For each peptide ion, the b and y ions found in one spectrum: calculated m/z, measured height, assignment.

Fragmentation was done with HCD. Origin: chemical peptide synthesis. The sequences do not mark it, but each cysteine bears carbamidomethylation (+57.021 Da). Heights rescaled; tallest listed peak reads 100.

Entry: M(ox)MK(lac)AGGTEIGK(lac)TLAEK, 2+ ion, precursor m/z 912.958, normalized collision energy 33
MZ=147.113 intensity=25 label=y1
MZ=276.155 intensity=17 label=y2
MZ=279.083 intensity=16 label=b2
MZ=347.193 intensity=22 label=y3
MZ=460.277 intensity=23 label=y4
MZ=479.199 intensity=100 label=b3
MZ=561.324 intensity=28 label=y5
MZ=607.258 intensity=9 label=b5
MZ=818.462 intensity=48 label=y7
MZ=931.546 intensity=18 label=y8
MZ=1218.658 intensity=14 label=y11
MZ=1275.679 intensity=64 label=y12
MZ=1346.716 intensity=77 label=y13
MZ=1546.832 intensity=16 label=y14

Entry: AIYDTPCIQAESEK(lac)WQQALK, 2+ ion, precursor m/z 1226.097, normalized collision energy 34
MZ=147.113 intensity=43 label=y1
MZ=185.128 intensity=53 label=b2
MZ=260.197 intensity=50 label=y2
MZ=331.234 intensity=47 label=y3
MZ=459.293 intensity=34 label=y4
MZ=463.219 intensity=40 label=b4
MZ=564.266 intensity=41 label=b5
MZ=587.351 intensity=55 label=y5
MZ=773.430 intensity=68 label=y6
MZ=973.547 intensity=50 label=y7
MZ=1102.589 intensity=26 label=y8
MZ=1189.621 intensity=77 label=y9
MZ=1318.664 intensity=72 label=y10
MZ=1389.701 intensity=100 label=y11
MZ=1517.759 intensity=78 label=y12
MZ=1630.844 intensity=43 label=y13

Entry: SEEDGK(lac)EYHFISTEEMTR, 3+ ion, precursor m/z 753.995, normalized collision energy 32
MZ=175.119 intensity=51 label=y1
MZ=217.082 intensity=100 label=b2
MZ=346.124 intensity=14 label=b3
MZ=383.674 intensity=3 label=y6 2+
MZ=407.207 intensity=4 label=y3
MZ=427.190 intensity=1 label=y7 2+
MZ=461.151 intensity=7 label=b4
MZ=518.173 intensity=2 label=b5
MZ=536.250 intensity=10 label=y4
MZ=625.795 intensity=6 label=y10 2+
MZ=665.292 intensity=10 label=y5
MZ=707.327 intensity=15 label=y11 2+
MZ=766.340 intensity=14 label=y6
MZ=771.848 intensity=14 label=y12 2+
MZ=853.372 intensity=50 label=y7
MZ=871.906 intensity=3 label=y13 2+
MZ=900.417 intensity=28 label=y14 2+
MZ=957.931 intensity=36 label=y15 2+
MZ=966.456 intensity=26 label=y8
MZ=1022.452 intensity=87 label=y16 2+
MZ=1086.973 intensity=1 label=y17 2+
MZ=1113.525 intensity=32 label=y9
MZ=1250.583 intensity=11 label=y10
MZ=1294.522 intensity=3 label=b10
MZ=1413.647 intensity=4 label=y11
MZ=1542.689 intensity=3 label=y12

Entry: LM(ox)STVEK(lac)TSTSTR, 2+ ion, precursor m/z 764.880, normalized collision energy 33
MZ=175.119 intensity=25 label=y1
MZ=261.127 intensity=31 label=b2
MZ=348.159 intensity=10 label=b3
MZ=363.199 intensity=12 label=y3
MZ=551.278 intensity=24 label=y5
MZ=652.326 intensity=45 label=y6
MZ=852.442 intensity=29 label=y7
MZ=981.485 intensity=68 label=y8
MZ=1080.553 intensity=48 label=y9
MZ=1181.601 intensity=31 label=y10
MZ=1268.633 intensity=100 label=y11

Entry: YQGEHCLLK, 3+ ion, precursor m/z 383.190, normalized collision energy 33
MZ=147.113 intensity=100 label=y1
MZ=187.144 intensity=9 label=y3 2+
MZ=260.197 intensity=41 label=y2
MZ=292.129 intensity=11 label=b2
MZ=308.130 intensity=2 label=b5 2+
MZ=335.689 intensity=34 label=y5 2+
MZ=349.151 intensity=3 label=b3
MZ=373.281 intensity=12 label=y3
MZ=428.721 intensity=10 label=y7 2+
MZ=533.312 intensity=30 label=y4
MZ=615.252 intensity=4 label=b5
MZ=670.370 intensity=18 label=y5
MZ=775.283 intensity=4 label=b6
MZ=856.435 intensity=6 label=y7

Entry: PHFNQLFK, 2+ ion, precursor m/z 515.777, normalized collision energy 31
MZ=147.113 intensity=51 label=y1
MZ=235.119 intensity=92 label=b2
MZ=248.619 intensity=1 label=b4 2+
MZ=268.166 intensity=1 label=y4 2+
MZ=294.181 intensity=32 label=y2
MZ=312.648 intensity=10 label=b5 2+
MZ=325.187 intensity=2 label=y5 2+
MZ=369.190 intensity=4 label=b6 2+
MZ=382.187 intensity=8 label=b3
MZ=407.265 intensity=9 label=y3
MZ=442.724 intensity=1 label=b7 2+
MZ=467.251 intensity=100 label=y7 2+
MZ=496.230 intensity=7 label=b4
MZ=535.324 intensity=4 label=y4
MZ=624.289 intensity=25 label=b5
MZ=649.367 intensity=18 label=y5
MZ=737.373 intensity=18 label=b6
MZ=796.435 intensity=68 label=y6
MZ=884.441 intensity=4 label=b7
MZ=933.494 intensity=19 label=y7

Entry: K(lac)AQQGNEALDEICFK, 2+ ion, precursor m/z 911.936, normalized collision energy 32
MZ=147.113 intensity=39 label=y1
MZ=272.160 intensity=100 label=b2
MZ=294.181 intensity=35 label=y2
MZ=400.219 intensity=75 label=b3
MZ=528.278 intensity=1 label=b4
MZ=567.296 intensity=16 label=y4
MZ=699.342 intensity=11 label=b6
MZ=828.385 intensity=10 label=b7
MZ=899.422 intensity=3 label=b8
MZ=995.487 intensity=22 label=y8
MZ=1012.506 intensity=4 label=b9
MZ=1124.529 intensity=5 label=y9
MZ=1238.572 intensity=15 label=y10
MZ=1295.594 intensity=27 label=y11
MZ=1369.659 intensity=6 label=b12

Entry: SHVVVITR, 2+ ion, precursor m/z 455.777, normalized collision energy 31
MZ=175.119 intensity=17 label=y1
MZ=225.098 intensity=100 label=b2
MZ=276.167 intensity=2 label=y2
MZ=318.197 intensity=1 label=b6 2+
MZ=324.167 intensity=36 label=b3
MZ=368.721 intensity=1 label=b7 2+
MZ=389.251 intensity=9 label=y3
MZ=412.261 intensity=19 label=y7 2+
MZ=423.235 intensity=13 label=b4
MZ=488.319 intensity=13 label=y4
MZ=522.303 intensity=2 label=b5
MZ=587.388 intensity=57 label=y5
MZ=686.456 intensity=71 label=y6
MZ=736.435 intensity=1 label=b7

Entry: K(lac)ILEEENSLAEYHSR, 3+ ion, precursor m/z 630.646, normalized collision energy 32
MZ=175.119 intensity=24 label=y1
MZ=262.151 intensity=26 label=y2
MZ=281.640 intensity=4 label=y4 2+
MZ=314.207 intensity=37 label=b2
MZ=381.680 intensity=4 label=y6 2+
MZ=399.210 intensity=26 label=y3
MZ=407.713 intensity=2 label=b6 2+
MZ=427.292 intensity=17 label=b3
MZ=438.222 intensity=8 label=y7 2+
MZ=464.735 intensity=2 label=b7 2+
MZ=481.738 intensity=2 label=y8 2+
MZ=508.251 intensity=9 label=b8 2+
MZ=538.760 intensity=4 label=y9 2+
MZ=556.334 intensity=4 label=b4
MZ=562.273 intensity=40 label=y4
MZ=564.793 intensity=2 label=b9 2+
MZ=600.311 intensity=1 label=b10 2+
MZ=603.281 intensity=1 label=y10 2+
MZ=667.802 intensity=10 label=y11 2+
MZ=685.377 intensity=10 label=b5
MZ=691.316 intensity=45 label=y5
MZ=732.323 intensity=11 label=y12 2+
MZ=762.353 intensity=100 label=y6
MZ=788.866 intensity=23 label=y13 2+
MZ=814.419 intensity=8 label=b6
MZ=845.408 intensity=2 label=y14 2+
MZ=875.437 intensity=34 label=y7
MZ=928.462 intensity=6 label=b7
MZ=962.469 intensity=22 label=y8
MZ=1015.494 intensity=7 label=b8
MZ=1076.512 intensity=12 label=y9
MZ=1205.555 intensity=4 label=y10
MZ=1334.597 intensity=5 label=y11
MZ=1463.640 intensity=2 label=y12

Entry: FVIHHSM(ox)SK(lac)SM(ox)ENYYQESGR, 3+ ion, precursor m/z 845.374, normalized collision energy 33
MZ=175.119 intensity=20 label=y1
MZ=232.140 intensity=18 label=y2
MZ=247.144 intensity=31 label=b2
MZ=319.172 intensity=37 label=y3
MZ=448.215 intensity=40 label=y4
MZ=497.287 intensity=16 label=b4
MZ=576.274 intensity=62 label=y5
MZ=578.284 intensity=14 label=b9 2+
MZ=634.346 intensity=16 label=b5
MZ=739.337 intensity=100 label=y6
MZ=816.861 intensity=14 label=b13 2+
MZ=902.400 intensity=62 label=y7
MZ=1016.443 intensity=64 label=y8
MZ=1145.486 intensity=47 label=y9
MZ=1379.553 intensity=18 label=y11

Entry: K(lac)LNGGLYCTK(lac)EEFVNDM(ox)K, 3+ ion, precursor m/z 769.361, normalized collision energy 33
MZ=147.113 intensity=7 label=y1
MZ=294.148 intensity=62 label=y2
MZ=314.207 intensity=1 label=b2
MZ=409.175 intensity=25 label=y3
MZ=428.250 intensity=1 label=b3
MZ=514.224 intensity=5 label=y8 2+
MZ=523.218 intensity=30 label=y4
MZ=769.355 intensity=100 label=y6

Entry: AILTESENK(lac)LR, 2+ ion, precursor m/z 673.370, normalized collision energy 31
MZ=175.119 intensity=58 label=y1
MZ=185.128 intensity=60 label=b2
MZ=288.203 intensity=6 label=y2
MZ=298.213 intensity=12 label=b3
MZ=399.260 intensity=6 label=b4
MZ=409.722 intensity=3 label=y6 2+
MZ=524.767 intensity=1 label=y8 2+
MZ=602.362 intensity=23 label=y4
MZ=615.335 intensity=3 label=b6
MZ=637.851 intensity=3 label=y10 2+
MZ=731.405 intensity=32 label=y5
MZ=744.377 intensity=70 label=b7
MZ=818.437 intensity=67 label=y6
MZ=947.479 intensity=100 label=y7
MZ=1048.527 intensity=66 label=y8
MZ=1161.611 intensity=39 label=y9
MZ=1274.695 intensity=2 label=y10